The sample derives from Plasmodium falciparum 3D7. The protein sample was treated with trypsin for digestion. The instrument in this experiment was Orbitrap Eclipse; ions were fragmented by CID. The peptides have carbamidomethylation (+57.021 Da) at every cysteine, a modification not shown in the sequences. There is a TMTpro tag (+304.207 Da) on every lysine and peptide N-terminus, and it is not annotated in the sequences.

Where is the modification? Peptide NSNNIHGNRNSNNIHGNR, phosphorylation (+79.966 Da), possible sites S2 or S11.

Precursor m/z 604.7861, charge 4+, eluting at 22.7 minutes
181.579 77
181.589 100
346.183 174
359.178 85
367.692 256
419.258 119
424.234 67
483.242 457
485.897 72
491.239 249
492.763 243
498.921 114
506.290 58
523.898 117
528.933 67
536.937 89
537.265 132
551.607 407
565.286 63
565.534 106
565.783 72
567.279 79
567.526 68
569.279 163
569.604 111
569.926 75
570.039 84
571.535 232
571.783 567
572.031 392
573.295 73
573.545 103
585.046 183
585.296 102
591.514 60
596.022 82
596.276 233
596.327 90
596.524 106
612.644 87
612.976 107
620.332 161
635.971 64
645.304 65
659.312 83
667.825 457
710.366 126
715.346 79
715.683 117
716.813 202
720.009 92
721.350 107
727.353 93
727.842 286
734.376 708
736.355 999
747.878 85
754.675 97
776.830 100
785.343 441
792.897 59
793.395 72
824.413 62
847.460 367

Placement on S11 fits b4 at 734.376, y13++ at 785.343 and b5 at 847.460; placement on S2 does not. S11 is the modified position, so the peptide reads NSNNIHGNRNS(ph)NNIHGNR.

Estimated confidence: firm
Peaks accounted for: 346.18 (y3), 483.24 (y4), 596.33 (y5), 710.37 (y6), 824.41 (y7), 716.81 (y12++), 785.34 (y13++), 523.90 (y13+++), 419.26 (b1), 506.29 (b2), 620.33 (b3), 734.38 (b4), 847.46 (b5), 492.76 (b6++), 645.30 (b14+++), 667.83 (y12-H3PO4++), 736.36 (y13-H3PO4++), 776.83 (y13-NH3++), 792.90 (y14-H3PO4++), 747.88 (b11-H3PO4++), 793.40 (y14-H3PO4++ isotope)